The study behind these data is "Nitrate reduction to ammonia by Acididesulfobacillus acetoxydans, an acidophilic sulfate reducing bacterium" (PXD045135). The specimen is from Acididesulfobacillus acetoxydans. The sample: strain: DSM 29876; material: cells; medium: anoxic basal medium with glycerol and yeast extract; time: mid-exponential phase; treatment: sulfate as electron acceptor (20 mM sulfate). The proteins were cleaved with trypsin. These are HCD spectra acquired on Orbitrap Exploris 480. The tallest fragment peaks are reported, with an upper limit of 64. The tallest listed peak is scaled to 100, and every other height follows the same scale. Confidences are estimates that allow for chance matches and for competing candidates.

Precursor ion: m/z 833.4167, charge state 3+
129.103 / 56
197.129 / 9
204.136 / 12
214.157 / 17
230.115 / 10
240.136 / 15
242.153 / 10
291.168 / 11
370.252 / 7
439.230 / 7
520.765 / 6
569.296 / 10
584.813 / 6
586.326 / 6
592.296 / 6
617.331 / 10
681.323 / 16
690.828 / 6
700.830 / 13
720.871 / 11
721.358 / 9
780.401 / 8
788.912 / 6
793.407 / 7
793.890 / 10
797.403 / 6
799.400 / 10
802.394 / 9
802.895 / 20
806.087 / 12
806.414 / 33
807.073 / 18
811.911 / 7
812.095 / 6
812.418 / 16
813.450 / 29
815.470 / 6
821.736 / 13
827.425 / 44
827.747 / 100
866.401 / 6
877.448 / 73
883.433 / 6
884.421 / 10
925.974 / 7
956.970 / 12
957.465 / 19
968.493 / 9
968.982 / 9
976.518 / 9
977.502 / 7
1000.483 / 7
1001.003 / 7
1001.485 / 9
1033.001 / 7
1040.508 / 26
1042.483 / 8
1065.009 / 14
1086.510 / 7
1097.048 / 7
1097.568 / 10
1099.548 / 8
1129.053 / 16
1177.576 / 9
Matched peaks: y_2 = 204.136, y_3 = 291.168, y_7 = 681.323, y_8 = 780.401, y_9 = 877.448, y_9^2 = 439.230, y_10 = 1040.508, y_10^2 = 520.765, y_11^2 = 584.813, y_16^2 = 799.400, y_18^2 = 956.970, y_19^2 = 1000.483, y_20^2 = 1065.009, y_21^2 = 1129.053, b_2 = 242.153, b_3 = 370.252, b_5 = 586.326, y_1-18 = 129.103, y_7-64 = 617.331, y_9-64 = 813.450, y_10-64 = 976.518, y_20-64^2 = 1033.001, y_21-64^2 = 1097.048, b_5-17 = 569.296, b_7-18 = 883.433, b_7-17 = 884.421, b_9-17 = 1042.483, b_11-18^2 = 592.296, b_13-18^2 = 720.871, b_13-17^2 = 721.358, b_14-18^2 = 802.394, b_14-17^2 = 802.895, a_2 = 214.157, precursor-18^3 = 827.425, precursor-17^3 = 827.747, PV internal = 197.129, ASA internal = 230.115, y_18^2 iso1 = 957.465
Candidates, best first:
* QLKESPW[Dioxidation]ASAAEKYPVGSM[Oxidation]VSGK (prob. 90%)
Modifications: dioxidation on W7 and oxidation on M19; Formula: C109H172N28O37S; Calculated mass: 2497.2159 Da; Error: +5.0 ppm; Matched intensity: 71%; Backbone bonds with an ion: 12 of 22; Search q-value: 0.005